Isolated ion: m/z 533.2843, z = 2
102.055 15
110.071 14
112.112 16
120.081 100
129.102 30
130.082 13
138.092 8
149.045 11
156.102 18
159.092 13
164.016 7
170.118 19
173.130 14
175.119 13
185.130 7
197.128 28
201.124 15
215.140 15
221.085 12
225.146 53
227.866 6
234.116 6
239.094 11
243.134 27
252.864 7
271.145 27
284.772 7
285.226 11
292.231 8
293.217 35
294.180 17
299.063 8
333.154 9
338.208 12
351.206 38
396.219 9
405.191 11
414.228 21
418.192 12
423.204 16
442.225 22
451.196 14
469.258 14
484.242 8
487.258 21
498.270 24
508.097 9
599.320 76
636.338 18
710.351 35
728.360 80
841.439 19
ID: [Gln->pyro-Glu]-QLLETFGFK
Reliability: firm
Modified residues: cyclisation to pyroglutamate on the N-terminus
Monoisotopic mass: 1064.5542 Da
Matched intensity: 50%
Bonds covered: 6 of 8
Measured neutral mass: 1064.554 Da
Order not shown by the fragments: Q1-L2, F8-K9
Interpreted peaks: 120.081 -> immonium F, 728.360 -> y6, 599.320 -> y5, 351.206 -> y3, 710.351 -> y6-H2O, 129.102 -> y1-H2O, 197.128 -> a2, 243.134 -> LE internal, 498.270 -> y4, 841.439 -> y7, 294.180 -> y2, 102.055 -> immonium E, 215.140 -> LE-CO internal, 469.258 -> y8-NH3++, 338.208 -> b3

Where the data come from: The peptides result from digestion with trypsin.